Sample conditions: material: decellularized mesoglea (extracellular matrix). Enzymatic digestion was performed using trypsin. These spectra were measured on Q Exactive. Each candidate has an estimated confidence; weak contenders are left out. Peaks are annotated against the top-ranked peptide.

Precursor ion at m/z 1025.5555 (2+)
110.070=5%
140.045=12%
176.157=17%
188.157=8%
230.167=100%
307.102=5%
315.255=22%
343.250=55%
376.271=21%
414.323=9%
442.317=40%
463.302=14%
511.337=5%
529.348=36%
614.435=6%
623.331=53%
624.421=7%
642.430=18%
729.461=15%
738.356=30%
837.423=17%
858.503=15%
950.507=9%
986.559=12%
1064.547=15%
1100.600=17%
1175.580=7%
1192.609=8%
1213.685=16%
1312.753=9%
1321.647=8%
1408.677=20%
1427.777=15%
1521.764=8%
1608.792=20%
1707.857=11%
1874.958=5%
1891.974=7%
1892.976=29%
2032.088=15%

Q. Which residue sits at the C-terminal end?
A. Lysine, K.

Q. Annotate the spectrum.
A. intact tag = 230.167 | b1 = 343.250 | y3 = 623.331 | b2 = 442.317 | b3 = 529.348 | y4 = 738.356 | a1 = 315.255 | y1 = 376.271 | y12 = 1608.792 | y10 = 1408.677 | b4 = 642.430 | y5 = 837.423 | b8 = 1100.600 | b9 = 1213.685 | b11 = 1427.777 | b5 = 729.461 | y7 = 1064.547 | b6 = 858.503 | y2 = 463.302 | b7 = 986.559 | y13 = 1707.857 | b10 = 1312.753 | y6 = 950.507 | a2 = 414.323 | y9 = 1321.647 | y11 = 1521.764 | y8 = 1192.609 | b4-H2O = 624.421 | y8-NH3 = 1175.580 | a4 = 614.435 | b3-H2O = 511.337

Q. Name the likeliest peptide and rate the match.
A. (+229.16)-LVSLSEQNLVDC(+57.02)SK(+229.16) (0.90)

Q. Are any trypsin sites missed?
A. The peptide contains none.

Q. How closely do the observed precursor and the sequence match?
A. The theoretical value, m/z 1025.5664, yields a relative error of -10.6 ppm.

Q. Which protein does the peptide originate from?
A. Cathepsin L (NEMVEDRAFT_v1g180651, A7RPY5), residues 153 to 166.